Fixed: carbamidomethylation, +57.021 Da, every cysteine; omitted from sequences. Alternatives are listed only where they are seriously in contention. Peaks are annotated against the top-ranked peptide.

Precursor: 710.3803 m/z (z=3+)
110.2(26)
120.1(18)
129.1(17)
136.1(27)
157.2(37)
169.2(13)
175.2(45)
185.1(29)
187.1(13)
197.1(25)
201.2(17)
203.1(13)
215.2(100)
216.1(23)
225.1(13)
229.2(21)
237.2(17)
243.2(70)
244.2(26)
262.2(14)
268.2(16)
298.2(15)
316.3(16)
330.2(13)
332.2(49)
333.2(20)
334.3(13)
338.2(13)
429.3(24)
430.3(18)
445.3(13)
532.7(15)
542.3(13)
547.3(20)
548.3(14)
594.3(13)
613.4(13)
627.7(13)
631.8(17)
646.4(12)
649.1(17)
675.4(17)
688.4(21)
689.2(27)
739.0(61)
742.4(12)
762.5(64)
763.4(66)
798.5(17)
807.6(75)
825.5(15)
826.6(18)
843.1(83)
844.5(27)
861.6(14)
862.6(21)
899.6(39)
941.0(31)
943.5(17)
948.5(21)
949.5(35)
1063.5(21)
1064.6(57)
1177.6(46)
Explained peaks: 110.2 imm(H) | 120.1 imm(F) | 157.2 a2 or y1-H2O | 175.2 y1 | 185.1 b2 | 332.2 b3 | 445.3 b4 | 542.3 y4-NH3 | 631.8 y11++ | 646.4 y5 | 688.4 y12++ | 739.0 y13++ | 742.4 b14++ or y6-NH3 | 807.6 y14++ | 843.1 y15++ | 899.6 y16++
Likeliest peptide: AIM(ox)IAHTLGNAFNLSEVRR (99%)
Modifications: oxidation on M3 | Elemental formula: C92H153N29O27S | Theoretical neutral mass: 2128.1211 Da | Explained intensity: 32% | Cleavages seen: 9 of 18 | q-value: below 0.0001

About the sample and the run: Sample conditions: organism: Salmonella enterica serovar Typhimurium; material: cells; medium: M9CA medium with glucose. Digestion of the proteins employed trypsin. MS instrument: Orbitrap Fusion Lumos. Fragment tolerance: 0.5 m/z.